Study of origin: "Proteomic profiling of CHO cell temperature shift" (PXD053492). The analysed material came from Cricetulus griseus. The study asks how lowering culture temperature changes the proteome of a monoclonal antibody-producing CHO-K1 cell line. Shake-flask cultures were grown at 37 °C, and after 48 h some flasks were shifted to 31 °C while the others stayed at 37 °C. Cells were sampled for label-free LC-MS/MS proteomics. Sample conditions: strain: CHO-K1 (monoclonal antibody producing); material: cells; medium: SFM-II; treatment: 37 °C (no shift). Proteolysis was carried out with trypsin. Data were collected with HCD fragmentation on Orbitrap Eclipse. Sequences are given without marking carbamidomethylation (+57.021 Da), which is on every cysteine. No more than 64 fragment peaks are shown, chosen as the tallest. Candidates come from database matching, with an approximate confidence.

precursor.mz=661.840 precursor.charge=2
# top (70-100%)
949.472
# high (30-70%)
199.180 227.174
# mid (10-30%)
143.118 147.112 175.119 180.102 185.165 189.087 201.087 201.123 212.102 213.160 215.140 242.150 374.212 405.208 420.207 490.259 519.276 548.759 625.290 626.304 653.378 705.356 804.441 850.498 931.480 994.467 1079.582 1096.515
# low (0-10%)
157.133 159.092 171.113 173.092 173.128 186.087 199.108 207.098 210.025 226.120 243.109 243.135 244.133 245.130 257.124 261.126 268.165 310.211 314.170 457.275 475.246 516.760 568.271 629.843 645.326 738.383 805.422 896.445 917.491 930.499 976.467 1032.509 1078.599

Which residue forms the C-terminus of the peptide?
K, that is, lysine.

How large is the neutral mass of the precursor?
1321.665 Da, from (m/z − 1.00728) × 2.

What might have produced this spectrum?
  ILM[Oxidation]PNIGYGSNK (0.99)

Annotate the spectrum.
  147.11 y1
  405.21 y4
  568.27 y5
  625.29 y6
  738.38 y7
  949.47 y9
  475.25 y9 2+
  1096.52 y10
  548.76 y10 2+
  227.17 b2
  374.21 b3
  244.13 y2-NH3
  931.48 y9-H2O
  1032.51 y10-CH4SO
  516.76 y10-CH4SO 2+
  310.21 b3-CH4SO
  199.18 a2
  629.84 prec-CH4SO 2+